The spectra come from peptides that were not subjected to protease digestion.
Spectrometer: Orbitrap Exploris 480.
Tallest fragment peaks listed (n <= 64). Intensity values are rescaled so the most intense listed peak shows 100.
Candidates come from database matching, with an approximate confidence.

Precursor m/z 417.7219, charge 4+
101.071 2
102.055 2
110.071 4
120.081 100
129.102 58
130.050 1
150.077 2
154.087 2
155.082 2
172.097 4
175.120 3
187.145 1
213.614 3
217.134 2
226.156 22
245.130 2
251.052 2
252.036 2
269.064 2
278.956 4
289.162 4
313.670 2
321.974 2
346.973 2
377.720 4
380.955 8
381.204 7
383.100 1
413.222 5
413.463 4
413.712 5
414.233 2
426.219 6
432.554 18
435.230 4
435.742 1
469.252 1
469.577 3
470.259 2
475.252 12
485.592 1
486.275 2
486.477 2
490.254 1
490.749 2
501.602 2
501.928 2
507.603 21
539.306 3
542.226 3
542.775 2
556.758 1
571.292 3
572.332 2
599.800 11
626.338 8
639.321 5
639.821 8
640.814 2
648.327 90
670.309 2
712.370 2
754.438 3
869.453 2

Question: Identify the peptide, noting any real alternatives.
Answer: {"FPKPGGSQDKSLHNR": "99%"}

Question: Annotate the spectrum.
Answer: 101.07 [immonium Q]; 110.07 [immonium H]; 120.08 [immonium F]; 155.08 [internal-PG]; 175.12 [y1+]; 213.61 [y3++]; 217.13 [a2+]; 226.16 [internal-PK]; 245.13 [b2+]; 289.16 [y2+]; 313.67 [y5++]; 377.72 [y6++]; 380.96 [y14++++]; 381.20 [y14++++ isotope]; 413.22 [parent-H2O++++]; 413.46 [parent-NH3++++]; 413.71 [parent-NH3++++ isotope]; 426.22 [y3+]; 432.55 [y12+++]; 435.23 [y7++]; 475.25 [y13+++]; 490.25 [y8-H2O++]; 490.75 [y8-NH3++]; 507.60 [y14+++]; 539.31 [y4+]; 542.78 [y9++]; 571.29 [y10++]; 599.80 [y11++]; 626.34 [y5+]; 639.32 [y12-H2O++]; 639.82 [y12-NH3++]; 648.33 [y12++]; 712.37 [y13++]; 754.44 [y6+]; 869.45 [y7+]